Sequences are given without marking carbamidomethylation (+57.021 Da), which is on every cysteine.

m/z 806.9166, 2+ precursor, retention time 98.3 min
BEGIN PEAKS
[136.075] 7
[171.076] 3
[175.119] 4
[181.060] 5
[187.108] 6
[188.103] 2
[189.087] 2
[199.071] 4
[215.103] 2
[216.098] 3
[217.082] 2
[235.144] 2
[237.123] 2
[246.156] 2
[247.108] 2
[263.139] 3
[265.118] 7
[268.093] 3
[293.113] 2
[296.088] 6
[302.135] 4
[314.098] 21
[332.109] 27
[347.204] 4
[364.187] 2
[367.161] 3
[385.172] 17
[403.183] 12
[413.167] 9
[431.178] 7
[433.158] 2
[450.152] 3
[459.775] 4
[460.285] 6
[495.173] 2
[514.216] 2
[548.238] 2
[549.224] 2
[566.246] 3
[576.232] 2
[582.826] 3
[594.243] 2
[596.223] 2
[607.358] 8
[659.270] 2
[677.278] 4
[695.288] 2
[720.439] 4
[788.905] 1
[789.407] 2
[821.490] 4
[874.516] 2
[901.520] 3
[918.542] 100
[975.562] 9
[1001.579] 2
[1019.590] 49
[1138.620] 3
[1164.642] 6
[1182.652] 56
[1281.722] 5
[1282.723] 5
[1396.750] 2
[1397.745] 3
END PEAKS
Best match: ESDVYTPTLFLTAR
Certainty: high
Modifications: none; Elemental formula: C73H113N17O24; Theoretical neutral mass: 1611.8144 Da; Precursor mass error: +2.6 ppm; Intensity explained: 84%; Protein match: Transcriptional regulatory protein TrcR (trcR, L7N689); Precursor neutral mass: 1611.819 Da; Stretches of unproven order: E1-S2
Annotated peaks: 136.075 Y immonium, 175.119 y1, 187.108 internal-DV-CO, 189.087 a2, 199.071 b2-H2O, 215.103 internal-DV, 217.082 b2, 235.144 internal-VY-CO, 237.123 internal-YT-CO, 246.156 y2, 247.108 internal-YT-H2O, 263.139 internal-VY, 265.118 internal-YT, 302.135 internal-SDV, 314.098 b3-H2O, 332.109 b3, 347.204 y3, 364.187 internal-VYT, 403.183 a4, 413.167 b4-H2O, 431.178 b4, 459.775 y8++, 460.285 y4, 566.246 a5, 576.232 b5-H2O, 582.826 y10-H2O++, 594.243 b5, 607.358 y5, 677.278 b6-H2O, 695.288 b6, 720.439 y6, 821.490 y7, 901.520 y8-NH3, 918.542 y8, 1001.579 y9-H2O, 1019.590 y9, 1164.642 y10-H2O, 1182.652 y10, 1281.722 y11, 1282.723 y11 isotope, 1396.750 y12, 1397.745 y12 isotope

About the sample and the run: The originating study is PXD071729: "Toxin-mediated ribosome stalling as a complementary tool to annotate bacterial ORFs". This sample is of Mycobacterium tuberculosis H37Rv origin. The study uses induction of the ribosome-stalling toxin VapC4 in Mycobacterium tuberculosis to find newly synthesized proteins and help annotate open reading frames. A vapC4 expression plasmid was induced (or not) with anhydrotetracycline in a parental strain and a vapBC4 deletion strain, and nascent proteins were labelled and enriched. The enzyme used for digestion was trypsin. Analysis was carried out on Orbitrap Eclipse.